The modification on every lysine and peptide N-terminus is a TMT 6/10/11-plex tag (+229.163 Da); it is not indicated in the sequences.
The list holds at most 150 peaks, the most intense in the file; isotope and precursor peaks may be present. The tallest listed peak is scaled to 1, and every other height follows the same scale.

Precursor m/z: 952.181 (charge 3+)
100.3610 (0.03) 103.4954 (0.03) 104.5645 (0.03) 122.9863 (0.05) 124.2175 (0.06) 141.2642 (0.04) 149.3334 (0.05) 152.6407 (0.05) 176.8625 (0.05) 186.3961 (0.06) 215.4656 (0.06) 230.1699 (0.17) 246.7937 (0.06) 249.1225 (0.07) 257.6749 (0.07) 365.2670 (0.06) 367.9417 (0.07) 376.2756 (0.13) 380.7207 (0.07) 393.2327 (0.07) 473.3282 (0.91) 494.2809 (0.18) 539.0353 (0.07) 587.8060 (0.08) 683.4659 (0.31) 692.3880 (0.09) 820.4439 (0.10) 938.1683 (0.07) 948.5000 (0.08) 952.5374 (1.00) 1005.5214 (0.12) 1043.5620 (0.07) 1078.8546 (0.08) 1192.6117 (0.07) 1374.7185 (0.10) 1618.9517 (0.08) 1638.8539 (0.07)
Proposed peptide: YTPTQQGSM[+15.9949]QVLVTYGGDPIPK (very likely)
PTMs: oxidation on M9
Elemental formula: C122[13C]8H206N28[15N]2O39S
Taxon: Canis lupus
Measured neutral mass: 2853.521 Da
Order not shown by the fragments: P3-T4, S8-D18, P19-I20
Peak assignments:
m/z 376.2756: y1
m/z 473.3282: y2
m/z 683.4659: y4
m/z 393.2327: b1
m/z 494.2809: b2
m/z 692.3880: b4
m/z 820.4439: b5
m/z 948.5000: b6
m/z 1005.5214: b7
m/z 230.1699: intact tag

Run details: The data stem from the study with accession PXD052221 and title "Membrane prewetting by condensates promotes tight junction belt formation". Taxon: Canis lupus familiaris. Sample conditions: strain: MDCK-II. Cleavage enzyme: trypsin. The data come from Orbitrap Fusion Lumos.